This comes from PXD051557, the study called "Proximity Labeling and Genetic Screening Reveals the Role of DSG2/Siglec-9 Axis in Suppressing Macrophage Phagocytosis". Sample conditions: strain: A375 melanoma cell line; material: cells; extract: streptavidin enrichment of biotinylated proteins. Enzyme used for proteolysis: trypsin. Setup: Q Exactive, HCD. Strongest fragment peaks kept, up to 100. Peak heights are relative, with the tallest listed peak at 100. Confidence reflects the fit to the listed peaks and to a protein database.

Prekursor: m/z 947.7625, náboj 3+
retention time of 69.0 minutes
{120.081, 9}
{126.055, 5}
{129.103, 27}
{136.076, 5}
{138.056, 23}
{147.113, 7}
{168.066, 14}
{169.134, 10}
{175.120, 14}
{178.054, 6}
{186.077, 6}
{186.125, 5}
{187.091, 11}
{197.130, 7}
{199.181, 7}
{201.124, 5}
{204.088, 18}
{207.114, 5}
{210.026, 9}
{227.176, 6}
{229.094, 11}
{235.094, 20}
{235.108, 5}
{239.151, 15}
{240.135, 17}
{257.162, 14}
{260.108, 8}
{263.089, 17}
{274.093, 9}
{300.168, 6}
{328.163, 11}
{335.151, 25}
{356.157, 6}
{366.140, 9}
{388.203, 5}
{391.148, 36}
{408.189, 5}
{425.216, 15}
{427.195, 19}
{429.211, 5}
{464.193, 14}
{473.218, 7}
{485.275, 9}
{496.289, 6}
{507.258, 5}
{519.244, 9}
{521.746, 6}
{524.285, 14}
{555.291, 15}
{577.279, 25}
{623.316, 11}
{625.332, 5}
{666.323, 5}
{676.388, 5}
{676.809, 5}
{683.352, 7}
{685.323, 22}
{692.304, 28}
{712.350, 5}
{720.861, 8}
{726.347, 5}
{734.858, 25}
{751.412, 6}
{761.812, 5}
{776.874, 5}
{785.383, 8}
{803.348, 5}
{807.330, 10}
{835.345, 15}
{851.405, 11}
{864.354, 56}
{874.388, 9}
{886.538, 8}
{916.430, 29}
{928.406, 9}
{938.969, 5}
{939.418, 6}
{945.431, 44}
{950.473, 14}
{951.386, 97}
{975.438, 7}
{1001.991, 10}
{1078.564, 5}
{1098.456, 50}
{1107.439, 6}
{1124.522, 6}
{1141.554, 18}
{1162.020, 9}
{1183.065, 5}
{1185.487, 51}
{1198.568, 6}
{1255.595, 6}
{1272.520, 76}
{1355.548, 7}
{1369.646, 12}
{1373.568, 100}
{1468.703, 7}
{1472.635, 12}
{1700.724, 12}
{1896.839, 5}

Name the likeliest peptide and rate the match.
1. MMQKPGSNAPVGGNVTSSFSGDDLEC[Carbamidomethyl]R, probability 99%

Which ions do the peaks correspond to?
imm(F) = 120.081, PV-CO internal = 169.134, y_1 = 175.120, PV internal = 197.130, VT internal = 201.124, SF-CO internal = 207.114, GGN internal = 229.094, a_2 = 235.094, SF internal = 235.108, QK internal = 257.162, MQ internal = 260.108, b_2 = 263.089, VGGN internal = 328.163, y_2 = 335.151, PGSN internal = 356.157, MQK internal = 388.203, b_3 = 391.148, PVGGN internal = 425.216, PGSNA internal = 427.195, y_3 = 464.193, b_9²⁺ = 473.218, b_4 = 519.244, b_10²⁺ = 521.746, PVGGNV internal = 524.285, y_4 = 577.279, b_14-NH3²⁺ = 676.809, b_14²⁺ = 685.323, y_5 = 692.304, b_15-NH3²⁺ = 726.347, b_15²⁺ = 734.858, b_16-NH3²⁺ = 776.874, b_16²⁺ = 785.383, y_6 = 807.330, y_7 = 864.354, b_8 = 874.388, b_9-NH3 = 928.406, b_9 = 945.431, y_8 = 951.386, y_19-H2O²⁺ = 975.438, y_9 = 1098.456, b_11-NH3 = 1124.522, b_11 = 1141.554, y_23²⁺ = 1162.020, y_10 = 1185.487, b_12 = 1198.568, b_13 = 1255.595, y_11 = 1272.520, y_12-H2O = 1355.548, b_14 = 1369.646, y_12 = 1373.568, b_15 = 1468.703, y_13 = 1472.635, y_16 = 1700.724, y_18 = 1896.839

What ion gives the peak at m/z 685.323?
That peak, m/z 685.323, is b_14²⁺: the first 14 residues (MMQKPGSNAPVGGN), charge 2+.

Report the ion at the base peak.
You are looking at y_12 at m/z 1373.568, which corresponds to the last 12 residues (TSSFSGDDLECR), charge 1+.